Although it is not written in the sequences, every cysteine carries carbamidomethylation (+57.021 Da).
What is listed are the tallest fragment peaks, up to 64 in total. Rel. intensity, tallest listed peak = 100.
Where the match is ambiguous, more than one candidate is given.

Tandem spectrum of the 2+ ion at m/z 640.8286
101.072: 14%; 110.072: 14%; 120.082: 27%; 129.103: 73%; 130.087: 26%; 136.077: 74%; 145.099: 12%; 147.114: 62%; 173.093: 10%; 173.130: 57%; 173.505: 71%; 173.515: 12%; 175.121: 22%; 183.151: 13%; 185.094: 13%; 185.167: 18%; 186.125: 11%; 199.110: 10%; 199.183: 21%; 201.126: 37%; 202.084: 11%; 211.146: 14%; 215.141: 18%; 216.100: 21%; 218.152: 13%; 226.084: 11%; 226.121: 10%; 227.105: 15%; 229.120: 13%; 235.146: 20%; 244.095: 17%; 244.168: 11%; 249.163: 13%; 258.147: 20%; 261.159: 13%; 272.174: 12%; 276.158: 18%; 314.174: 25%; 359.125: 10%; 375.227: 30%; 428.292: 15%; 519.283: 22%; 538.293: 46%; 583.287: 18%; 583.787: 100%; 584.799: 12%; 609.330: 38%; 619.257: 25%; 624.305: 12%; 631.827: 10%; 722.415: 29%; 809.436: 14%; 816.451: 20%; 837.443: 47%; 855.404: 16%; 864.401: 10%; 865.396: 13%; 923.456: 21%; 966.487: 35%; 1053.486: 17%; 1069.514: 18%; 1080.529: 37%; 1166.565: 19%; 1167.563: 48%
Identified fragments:
136.077: imm Y
129.103: y1-H2O
147.114: y1
173.130: a2
1167.563: y10
837.443: y7
538.293: y4
609.330: y5
201.126: b2
1080.529: y9
966.487: y8
375.227: y3
722.415: y6
130.087: y1-NH3
258.147: y2-H2O
276.158: y2
359.125: int NED
631.827: precursor-H2O^2
Proposed peptides: {"LSNEDLAYVEK": "almost certain, 99%"}
Formula: C56H89N13O21; Theoretical neutral mass: 1279.6296 Da; Explained intensity: 45%; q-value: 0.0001; Protein match: Actin cytoskeleton-regulatory complex protein SLA1 (SLA1, P32790); Location: 538-548; Neutral mass: 1279.643 Da

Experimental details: In terms of species, the sample is from Saccharomyces cerevisiae. Yeast OrthoRep populations carrying the Arabidopsis methionine synthases AtMS1 or AtMS2 were continuously evolved under rising selenomethionine in methionine-free medium. Label-free untargeted proteomics compared evolved with unevolved (starter) populations of each enzyme to assess target enzyme abundance and host methionine metabolic adaptation. Recorded for this sample: method: nano C18 LC, Orbitrap Fusion DDA, label-free. enzyme=trypsin. Fragmentation: HCD.